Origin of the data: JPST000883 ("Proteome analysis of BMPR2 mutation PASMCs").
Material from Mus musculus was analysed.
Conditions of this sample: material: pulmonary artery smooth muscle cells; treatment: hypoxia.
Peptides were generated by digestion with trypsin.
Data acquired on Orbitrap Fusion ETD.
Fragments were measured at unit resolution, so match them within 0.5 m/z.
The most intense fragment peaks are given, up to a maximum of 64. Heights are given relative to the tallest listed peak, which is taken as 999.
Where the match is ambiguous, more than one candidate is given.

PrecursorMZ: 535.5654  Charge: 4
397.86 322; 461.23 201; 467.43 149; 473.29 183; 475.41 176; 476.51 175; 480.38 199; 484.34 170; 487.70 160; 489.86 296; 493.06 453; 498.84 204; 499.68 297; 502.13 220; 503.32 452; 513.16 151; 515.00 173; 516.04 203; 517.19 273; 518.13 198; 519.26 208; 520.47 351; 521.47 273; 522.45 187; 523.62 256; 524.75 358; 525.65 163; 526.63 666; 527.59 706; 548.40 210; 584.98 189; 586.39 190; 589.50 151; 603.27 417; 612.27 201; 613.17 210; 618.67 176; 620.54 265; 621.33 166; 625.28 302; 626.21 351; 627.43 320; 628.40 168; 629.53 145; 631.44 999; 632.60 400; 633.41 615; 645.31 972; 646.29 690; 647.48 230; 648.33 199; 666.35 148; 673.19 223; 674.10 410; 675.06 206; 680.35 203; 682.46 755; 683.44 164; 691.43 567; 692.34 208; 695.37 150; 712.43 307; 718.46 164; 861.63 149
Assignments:
mz,ion
397.86,b8++
517.19,y5
586.39,y11++
645.31,y6
691.43,b14++
695.37,b7
861.63,b17++
Best hit: VAKVEPAVSSIVNSIQVLASK
How sure: high, 99%
Modified residues: none
Formula: C95H167N25O30
Calculated mass: 2138.2311 Da
Cleavages seen: 7 of 20
Observed mass: 2138.232 Da
Stretches of unproven order: V1-A7, I11-S14, L18-K21